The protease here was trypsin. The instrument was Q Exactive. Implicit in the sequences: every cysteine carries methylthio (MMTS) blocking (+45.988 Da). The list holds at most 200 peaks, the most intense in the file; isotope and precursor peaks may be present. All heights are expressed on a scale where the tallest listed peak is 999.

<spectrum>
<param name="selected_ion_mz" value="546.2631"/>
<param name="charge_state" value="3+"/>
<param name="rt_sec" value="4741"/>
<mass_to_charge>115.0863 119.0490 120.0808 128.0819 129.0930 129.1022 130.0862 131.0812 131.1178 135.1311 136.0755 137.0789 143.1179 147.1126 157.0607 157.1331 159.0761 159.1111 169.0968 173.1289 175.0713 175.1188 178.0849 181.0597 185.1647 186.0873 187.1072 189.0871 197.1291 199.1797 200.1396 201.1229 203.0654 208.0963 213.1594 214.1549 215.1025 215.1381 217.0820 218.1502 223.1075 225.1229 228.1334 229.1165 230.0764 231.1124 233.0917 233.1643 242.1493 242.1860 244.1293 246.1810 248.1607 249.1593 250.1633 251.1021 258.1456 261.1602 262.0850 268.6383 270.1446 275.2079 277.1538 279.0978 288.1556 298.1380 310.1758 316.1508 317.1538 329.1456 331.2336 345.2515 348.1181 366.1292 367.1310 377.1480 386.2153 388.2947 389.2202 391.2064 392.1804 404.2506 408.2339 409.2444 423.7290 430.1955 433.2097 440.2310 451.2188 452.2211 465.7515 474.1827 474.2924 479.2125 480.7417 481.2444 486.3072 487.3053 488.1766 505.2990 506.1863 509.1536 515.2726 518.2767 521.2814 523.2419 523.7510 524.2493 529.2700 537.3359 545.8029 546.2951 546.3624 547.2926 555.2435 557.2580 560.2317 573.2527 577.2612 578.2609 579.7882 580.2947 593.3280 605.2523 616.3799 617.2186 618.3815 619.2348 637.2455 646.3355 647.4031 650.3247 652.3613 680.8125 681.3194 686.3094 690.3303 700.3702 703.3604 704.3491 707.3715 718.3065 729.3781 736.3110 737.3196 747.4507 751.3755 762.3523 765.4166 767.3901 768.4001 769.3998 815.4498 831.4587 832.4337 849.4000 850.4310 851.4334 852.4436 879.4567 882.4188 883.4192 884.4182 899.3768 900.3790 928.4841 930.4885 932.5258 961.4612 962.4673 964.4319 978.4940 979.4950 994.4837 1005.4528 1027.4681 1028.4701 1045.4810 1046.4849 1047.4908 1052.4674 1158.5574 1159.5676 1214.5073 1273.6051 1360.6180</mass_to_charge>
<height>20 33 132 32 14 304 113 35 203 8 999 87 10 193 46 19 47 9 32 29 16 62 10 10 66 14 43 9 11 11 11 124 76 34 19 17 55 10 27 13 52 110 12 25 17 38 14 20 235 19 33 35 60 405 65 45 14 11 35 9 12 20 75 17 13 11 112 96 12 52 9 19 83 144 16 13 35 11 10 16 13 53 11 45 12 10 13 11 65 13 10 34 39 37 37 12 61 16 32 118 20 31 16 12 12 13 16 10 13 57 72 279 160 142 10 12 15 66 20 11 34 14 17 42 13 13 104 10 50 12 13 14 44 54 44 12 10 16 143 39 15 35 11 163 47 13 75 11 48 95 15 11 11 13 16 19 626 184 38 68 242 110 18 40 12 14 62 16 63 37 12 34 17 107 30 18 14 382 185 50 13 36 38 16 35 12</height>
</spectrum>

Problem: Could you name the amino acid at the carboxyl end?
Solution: Lysine, K.

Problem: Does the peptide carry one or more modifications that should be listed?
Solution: No reportable modification.

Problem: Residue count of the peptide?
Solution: 13 residues in total.

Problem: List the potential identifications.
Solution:
  IYSDIYDDDKVYK (99%)

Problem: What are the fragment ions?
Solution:
129.1022 → y1-H2O
130.0862 → y1-NH3
136.0755 → immonium Y
137.0789 → immonium Y 13C
147.1126 → y1
249.1593 → a2
250.1633 → a2 13C
277.1538 → b2
298.1380 → internal-SDI-H2O
310.1758 → y2
316.1508 → internal-SDI
317.1538 → internal-SDI 13C
348.1181 → internal-YSD-H2O
366.1292 → internal-YSD
367.1310 → internal-YSD 13C
392.1804 → internal-DIY
409.2444 → y3
451.2188 → a4
452.2211 → a4 13C
474.1827 → internal-DDDK
479.2125 → b4
509.1536 → internal-YDDD
523.2419 → y8 2+
537.3359 → y4
579.7882 → y9 2+
580.2947 → y9 2+ 13C
652.3613 → y5
680.8125 → y11 2+
681.3194 → y11 2+ 13C
762.3523 → y12 2+
767.3901 → y6
768.4001 → y6 13C
769.3998 → y6 13C2
882.4188 → y7
883.4192 → y7 13C
884.4182 → y7 13C2
1027.4681 → y8-H2O
1028.4701 → y8-H2O 13C
1045.4810 → y8
1046.4849 → y8 13C
1047.4908 → y8 13C2
1158.5574 → y9
1159.5676 → y9 13C
1273.6051 → y10
1360.6180 → y11

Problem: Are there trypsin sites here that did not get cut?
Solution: Missed cleavages: 1; C-terminal to K10.

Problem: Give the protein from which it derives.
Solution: Uncharacterized protein YMR160W (YMR160W, Q03823), residues 664 to 676.

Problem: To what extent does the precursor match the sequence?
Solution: The calculated m/z comes out at 546.2629, for an error of +0.4 ppm.